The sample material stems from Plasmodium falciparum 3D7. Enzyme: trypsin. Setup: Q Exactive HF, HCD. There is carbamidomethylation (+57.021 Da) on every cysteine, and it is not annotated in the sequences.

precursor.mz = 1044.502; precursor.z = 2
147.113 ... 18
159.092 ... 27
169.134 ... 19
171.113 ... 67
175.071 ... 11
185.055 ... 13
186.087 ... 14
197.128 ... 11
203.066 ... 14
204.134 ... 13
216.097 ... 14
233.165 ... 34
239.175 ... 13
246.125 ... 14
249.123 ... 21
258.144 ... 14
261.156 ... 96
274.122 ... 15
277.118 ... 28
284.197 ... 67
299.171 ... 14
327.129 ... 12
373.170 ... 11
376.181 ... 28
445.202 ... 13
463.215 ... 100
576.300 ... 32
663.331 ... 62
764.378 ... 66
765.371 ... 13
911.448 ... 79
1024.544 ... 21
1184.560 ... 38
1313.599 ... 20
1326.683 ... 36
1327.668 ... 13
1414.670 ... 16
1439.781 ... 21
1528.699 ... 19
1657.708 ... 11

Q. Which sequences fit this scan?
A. {"GILFENTECIFTSISDGGK": "99%"}

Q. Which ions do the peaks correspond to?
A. 147.113 is y(1)+ | 171.113 is b(2)+ | 175.071 is internal SD-CO | 185.055 is internal SD-H2O | 203.066 is internal SD | 204.134 is y(2)+ | 216.097 is internal NT | 246.125 is internal CI-CO | 249.123 is internal FT | 261.156 is y(3)+ | 274.122 is internal CI | 277.118 is internal FE | 284.197 is b(3)+ | 373.170 is internal ISDG | 376.181 is y(4)+ | 445.202 is y(5)-H2O+ | 463.215 is y(5)+ | 576.300 is y(6)+ | 663.331 is y(7)+ | 764.378 is y(8)+ | 911.448 is y(9)+ | 1024.544 is y(10)+ | 1184.560 is y(11)+ | 1313.599 is y(12)+ | 1414.670 is y(13)+ | 1528.699 is y(14)+